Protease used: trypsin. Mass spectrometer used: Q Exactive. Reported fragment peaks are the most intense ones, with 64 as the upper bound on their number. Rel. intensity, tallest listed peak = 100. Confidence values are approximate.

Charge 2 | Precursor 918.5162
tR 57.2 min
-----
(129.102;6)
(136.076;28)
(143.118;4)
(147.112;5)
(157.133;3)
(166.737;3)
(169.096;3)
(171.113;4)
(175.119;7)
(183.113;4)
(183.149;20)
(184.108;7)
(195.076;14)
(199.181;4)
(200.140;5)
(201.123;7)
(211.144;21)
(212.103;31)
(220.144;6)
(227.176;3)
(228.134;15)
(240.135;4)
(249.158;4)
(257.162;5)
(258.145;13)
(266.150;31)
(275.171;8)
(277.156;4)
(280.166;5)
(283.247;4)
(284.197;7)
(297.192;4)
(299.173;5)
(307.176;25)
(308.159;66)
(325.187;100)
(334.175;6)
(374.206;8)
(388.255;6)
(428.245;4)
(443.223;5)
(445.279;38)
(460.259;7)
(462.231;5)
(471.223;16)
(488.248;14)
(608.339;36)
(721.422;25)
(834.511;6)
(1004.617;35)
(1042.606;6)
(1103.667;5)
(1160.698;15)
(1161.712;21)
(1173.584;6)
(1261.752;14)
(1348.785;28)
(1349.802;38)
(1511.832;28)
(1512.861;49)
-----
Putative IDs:
1. NPIYSTGVGLLLYGLQK, 99%
Formula: C86H138N20O24; Monoisotopic mass: 1835.0193 Da; Neutral mass: 1835.018 Da
Assigned peaks: 147.112 y1, 275.171 y2, 388.255 y3, 445.279 y4, 608.339 y5, 721.422 y6, 834.511 y7, 1004.617 y9, 1103.667 y10, 1160.698 y11, 1261.752 y12, 1348.785 y13, 1511.832 y14, 212.103 b2, 325.187 b3, 488.248 b4, 129.102 y1-H2O, 257.162 y2-H2O, 258.145 y2-NH3, 428.245 y4-NH3, 195.076 b2-NH3, 307.176 b3-H2O, 308.159 b3-NH3, 471.223 b4-NH3, 184.108 a2, 297.192 a3, 143.118 internal GL-CO, 171.113 internal GL, 183.149 internal PI-CO, 199.181 internal LL-CO, 211.144 internal PI, 227.176 internal LL, 249.158 internal IY-CO, 277.156 internal IY, 284.197 internal GLL, 299.173 internal GLQ, 334.175 internal LYG, 374.206 internal PIY, 462.231 internal YGLQ, 136.076 immonium Y